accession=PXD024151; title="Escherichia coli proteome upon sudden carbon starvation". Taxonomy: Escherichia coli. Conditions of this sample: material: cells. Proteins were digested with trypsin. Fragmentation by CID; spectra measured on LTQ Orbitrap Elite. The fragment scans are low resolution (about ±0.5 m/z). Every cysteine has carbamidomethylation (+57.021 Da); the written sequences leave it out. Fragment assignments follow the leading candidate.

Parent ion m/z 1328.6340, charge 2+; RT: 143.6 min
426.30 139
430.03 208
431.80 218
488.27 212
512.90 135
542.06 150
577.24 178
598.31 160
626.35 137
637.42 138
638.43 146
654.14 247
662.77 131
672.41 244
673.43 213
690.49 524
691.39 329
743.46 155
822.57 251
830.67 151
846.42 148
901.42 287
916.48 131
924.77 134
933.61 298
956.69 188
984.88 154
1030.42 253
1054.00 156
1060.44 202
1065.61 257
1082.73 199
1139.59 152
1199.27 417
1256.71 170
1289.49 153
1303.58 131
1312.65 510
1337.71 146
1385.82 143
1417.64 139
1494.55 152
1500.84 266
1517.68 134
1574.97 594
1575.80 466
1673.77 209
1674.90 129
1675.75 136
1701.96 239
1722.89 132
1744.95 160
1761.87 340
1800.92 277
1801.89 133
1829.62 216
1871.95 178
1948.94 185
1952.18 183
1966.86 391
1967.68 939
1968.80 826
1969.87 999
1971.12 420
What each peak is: 637.42 is y7; 1517.68 is y14; 1574.97 is y15; 1673.77 is y16; 1966.86 is y19; 690.49 is b6; 1082.73 is b10; 1139.59 is b11; 1500.84 is y14-NH3; 1948.94 is y19-H2O; 672.41 is b6-H2O; 1065.61 is b10-NH3; 1575.80 is y15 M+1; 1674.90 is y16 M+1
Candidate sequences: {"M(ox)IPFNAPPVVGTELDYMQSAMGSGK": "60%", "other": "40%"}
Precursor neutral mass: 2655.253 Da